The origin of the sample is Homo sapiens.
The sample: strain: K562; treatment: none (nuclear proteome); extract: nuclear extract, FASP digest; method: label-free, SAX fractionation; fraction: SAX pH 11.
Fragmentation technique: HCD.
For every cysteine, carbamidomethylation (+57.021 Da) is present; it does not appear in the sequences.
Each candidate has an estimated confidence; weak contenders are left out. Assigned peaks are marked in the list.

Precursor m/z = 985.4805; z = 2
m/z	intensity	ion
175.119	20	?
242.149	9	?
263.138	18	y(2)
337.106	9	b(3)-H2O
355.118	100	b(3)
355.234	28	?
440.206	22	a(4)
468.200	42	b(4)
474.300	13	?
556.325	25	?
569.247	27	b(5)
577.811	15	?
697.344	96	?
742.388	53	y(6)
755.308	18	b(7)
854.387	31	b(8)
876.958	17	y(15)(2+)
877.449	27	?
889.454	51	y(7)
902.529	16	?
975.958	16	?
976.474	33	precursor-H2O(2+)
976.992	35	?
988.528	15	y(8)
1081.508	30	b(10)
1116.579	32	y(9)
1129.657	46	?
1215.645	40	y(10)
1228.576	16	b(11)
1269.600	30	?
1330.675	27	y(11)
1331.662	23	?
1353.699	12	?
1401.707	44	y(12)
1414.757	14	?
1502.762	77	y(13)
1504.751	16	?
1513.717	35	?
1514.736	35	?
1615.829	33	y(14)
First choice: CGHLTADVQVFPRPEPF (98%)
Modifications: only the fixed ones
Bonds covered: 11 of 16
From protein: Integrator complex subunit 14 (INTS14, Q96SY0)
Order taken from the database: C1-G2, P12-E15, P16-F17